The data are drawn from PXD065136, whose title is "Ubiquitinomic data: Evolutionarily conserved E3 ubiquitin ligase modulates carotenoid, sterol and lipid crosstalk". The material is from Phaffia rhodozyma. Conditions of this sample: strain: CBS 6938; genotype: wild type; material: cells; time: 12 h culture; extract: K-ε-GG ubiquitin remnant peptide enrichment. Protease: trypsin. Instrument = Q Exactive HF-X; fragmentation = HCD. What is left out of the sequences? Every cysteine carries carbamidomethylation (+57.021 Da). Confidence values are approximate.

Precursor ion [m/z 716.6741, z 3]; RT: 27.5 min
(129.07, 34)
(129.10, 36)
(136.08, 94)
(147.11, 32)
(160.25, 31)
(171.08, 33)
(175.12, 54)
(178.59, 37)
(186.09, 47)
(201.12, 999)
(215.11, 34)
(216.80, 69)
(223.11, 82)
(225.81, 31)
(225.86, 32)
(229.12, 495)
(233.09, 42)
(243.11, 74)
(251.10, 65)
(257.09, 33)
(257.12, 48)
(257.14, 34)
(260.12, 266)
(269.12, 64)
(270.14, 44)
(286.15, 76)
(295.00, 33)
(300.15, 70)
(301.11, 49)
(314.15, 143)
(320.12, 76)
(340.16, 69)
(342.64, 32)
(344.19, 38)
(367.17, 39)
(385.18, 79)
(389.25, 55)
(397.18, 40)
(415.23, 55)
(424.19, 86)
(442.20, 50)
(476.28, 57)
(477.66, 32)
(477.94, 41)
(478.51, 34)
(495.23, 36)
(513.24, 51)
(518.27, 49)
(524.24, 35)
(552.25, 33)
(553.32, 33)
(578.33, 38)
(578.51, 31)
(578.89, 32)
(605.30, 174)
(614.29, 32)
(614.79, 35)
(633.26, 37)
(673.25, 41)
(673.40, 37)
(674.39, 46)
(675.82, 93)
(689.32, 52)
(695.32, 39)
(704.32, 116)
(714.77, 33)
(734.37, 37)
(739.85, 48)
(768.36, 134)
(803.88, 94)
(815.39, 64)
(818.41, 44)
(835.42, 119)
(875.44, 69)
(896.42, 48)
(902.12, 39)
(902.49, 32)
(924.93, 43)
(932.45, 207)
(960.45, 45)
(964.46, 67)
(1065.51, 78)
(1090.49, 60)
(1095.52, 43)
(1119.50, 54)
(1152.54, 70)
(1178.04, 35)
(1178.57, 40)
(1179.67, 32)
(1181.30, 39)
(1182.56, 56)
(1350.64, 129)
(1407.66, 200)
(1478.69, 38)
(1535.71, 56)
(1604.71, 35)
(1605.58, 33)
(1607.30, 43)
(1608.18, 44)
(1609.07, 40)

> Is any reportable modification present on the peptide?
Yes. To report: a diglycine remnant of ubiquitin on K21.

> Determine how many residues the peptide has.
22 amino acid residues.

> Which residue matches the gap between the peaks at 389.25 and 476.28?
Difference 87.03, in line with serine (S) (residue mass 87.03).

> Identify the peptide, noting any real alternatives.
1. DIAGGGAAGAGPTSTETEESK[GG]K: 0.90
2. DIAGGGAAGAGPTSTETEESKK[GG]: 0.10
The doubt is over which residue is modified.

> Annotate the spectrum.
  129.07 internal-AG
  129.10 y1-H2O+
  147.11 y1+
  186.09 internal-AGG
  201.12 a2+
  229.12 b2+
  243.11 internal-AGGG
  257.12 internal-GGAA
  300.15 b3+
  389.25 y2+
  476.28 y3+
  524.24 b7-H2O+
  675.82 y11++
  695.32 y12-H2O++
  704.32 y12++
  734.37 y5+
  739.85 y13++
  768.36 y14++
  803.88 y15++
  835.42 y6+
  896.42 y18++
  924.93 y19++
  960.45 y20++
  964.46 y7+
  1065.51 y8+
  1152.54 y9+
  1350.64 y11+
  1407.66 y12+
  1478.69 y13+
  1535.71 y14+